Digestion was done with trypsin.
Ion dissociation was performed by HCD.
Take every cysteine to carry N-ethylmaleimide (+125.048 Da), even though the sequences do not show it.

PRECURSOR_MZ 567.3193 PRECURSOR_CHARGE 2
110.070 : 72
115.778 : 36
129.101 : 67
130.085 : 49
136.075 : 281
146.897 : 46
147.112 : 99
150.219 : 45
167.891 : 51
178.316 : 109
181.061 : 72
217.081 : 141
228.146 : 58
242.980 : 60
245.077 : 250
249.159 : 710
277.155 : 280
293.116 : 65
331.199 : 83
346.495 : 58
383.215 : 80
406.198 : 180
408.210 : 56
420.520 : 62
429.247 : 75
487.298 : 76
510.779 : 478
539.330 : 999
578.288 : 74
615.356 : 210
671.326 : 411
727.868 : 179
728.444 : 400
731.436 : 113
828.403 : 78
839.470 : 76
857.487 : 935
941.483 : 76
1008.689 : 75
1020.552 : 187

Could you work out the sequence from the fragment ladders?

In neutral form, the 2+ precursor at m/z 567.3193 has a mass of 1132.624 Da.

y series, reading in from the C-terminus, initial value water plus a proton (19.018):
y1 147.112: +128.094 = K
y3 331.199: +184.087 = a gap (could be P + S, in either order)
y4 487.298: +156.099 = R
y5 615.356: +128.058 = Q
y6 728.444: +113.088 = L/I
y7 857.487: +129.043 = E
y8 1020.552: +163.065 = Y
Last y ion to MH+: 113.08 = L/I

b series | from N-terminus | start H+ (1.007):
b2 277.155: +276.148 = a gap (could be L/I + Y, in either order)
b3 406.198: +129.043 = E

That gives LYELQR[184.087 Da]K; these steps do not settle the rest. Any L could be I.

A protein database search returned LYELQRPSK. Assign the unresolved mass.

184.087 Da is PS, whose residues add up to 184.085.
Its calculated mass is 1132.624 Da, and the precursor gives 1132.624.

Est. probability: 99%
What each peak is: 129.101 [y1-18], 130.085 [y1-17], 136.075 [Y immonium], 147.112 [y1], 249.159 [a2], 277.155 [b2], 293.116 [int YE], 331.199 [y3], 406.198 [b3], 429.247 [y7^2+], 487.298 [y4], 510.779 [y8^2+], 615.356 [y5], 728.444 [y6], 839.470 [y7-18], 857.487 [y7], 1020.552 [y8]